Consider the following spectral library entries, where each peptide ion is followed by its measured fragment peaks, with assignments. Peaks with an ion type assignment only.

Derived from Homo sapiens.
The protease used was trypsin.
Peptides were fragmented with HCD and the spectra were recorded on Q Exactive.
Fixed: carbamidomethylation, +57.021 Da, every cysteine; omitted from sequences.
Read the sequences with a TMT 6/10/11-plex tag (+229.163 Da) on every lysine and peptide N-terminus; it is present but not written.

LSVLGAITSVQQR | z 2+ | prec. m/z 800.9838
230.171(1.00) whole tag,430.287(0.46) b2,1258.713(0.43) y12,343.255(0.39) b1,770.501(0.39) b6,959.529(0.33) y9,175.119(0.31) y1,529.356(0.29) b3,315.260(0.29) a1,1072.611(0.24) y10
699.463(0.23) b5,642.442(0.21) b4,501.360(0.12) a3,158.093(0.11) y1-NH3,1171.679(0.10) y11,883.583(0.10) b7,984.624(0.10) b8,1053.651(0.09) b9-H2O,402.292(0.09) a2,831.466(0.09) y7
617.337(0.05) y5,752.485(0.04) b6-H2O,412.276(0.04) b2-H2O,511.345(0.04) b3-H2O,286.152(0.04) y2-NH3,303.178(0.04) y2,902.513(0.03) y8,530.308(0.03) y4,718.382(0.03) y6,431.236(0.03) y3
1071.657(0.03) b9,414.209(0.03) y3-NH3,242.150(0.03) internal LGA,742.508(0.02) a6,343.198(0.02) internal GAIT,171.114(0.02) internal LG
Est. probability: 0.99

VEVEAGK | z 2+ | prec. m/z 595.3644
230.170(1.00) whole tag,458.281(0.30) b2,376.276(0.28) y1,633.377(0.21) y4,301.243(0.19) a1,557.349(0.17) b3,686.394(0.16) b4,329.239(0.15) b1,861.489(0.15) y6,504.335(0.12) y3
732.446(0.11) y5,814.452(0.09) b6,430.286(0.06) a2,529.356(0.05) a3,433.297(0.05) y2,843.476(0.05) y6-H2O,615.367(0.04) y4-H2O,487.308(0.02) y3-NH3,658.398(0.02) a4,786.458(0.02) a6
Est. probability: 0.99

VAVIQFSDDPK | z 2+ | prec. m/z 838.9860
473.329(1.00) y2,230.170(0.40) whole tag,499.344(0.31) b3,400.276(0.29) b2,329.239(0.19) b1,612.429(0.16) b4,1204.640(0.14) b9,301.244(0.12) a1,376.276(0.12) y1,740.487(0.12) b5
588.356(0.06) y3,471.349(0.05) a3,1089.614(0.05) b8,937.480(0.04) y6,887.557(0.03) b6,1178.625(0.03) y8,372.281(0.03) a2,790.415(0.03) y5,242.150(0.02) internal IQ,712.493(0.02) a5
1348.732(0.02) y10,1065.543(0.02) y7,584.433(0.01) a4,1187.619(0.01) b9-NH3,120.081(0.01) Imm-F,703.386(0.01) y4,974.590(0.01) b7
Est. probability: 0.99

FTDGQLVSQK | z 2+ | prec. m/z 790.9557
230.170(1.00) whole tag,593.313(0.52) b3,778.392(0.42) b5,591.367(0.38) y3,376.276(0.32) y1,988.601(0.27) y7,891.478(0.24) b6,377.238(0.21) b1,990.546(0.20) b7,349.244(0.17) a1
504.333(0.16) y2,690.435(0.16) y4,803.519(0.14) y5,750.398(0.14) a5,650.334(0.09) b4,782.449(0.08) precursor-NH3²⁺,863.484(0.07) a6,478.288(0.07) b2,1204.675(0.06) y9,1103.625(0.04) y8
1077.576(0.03) b8,781.949(0.03) precursor-H2O²⁺,962.550(0.03) a7,1187.635(0.03) b9-H2O,301.114(0.03) internal DGQ,573.356(0.02) y3-H2O,299.173(0.02) internal GQL,487.310(0.02) y2-NH3
Est. probability: 0.99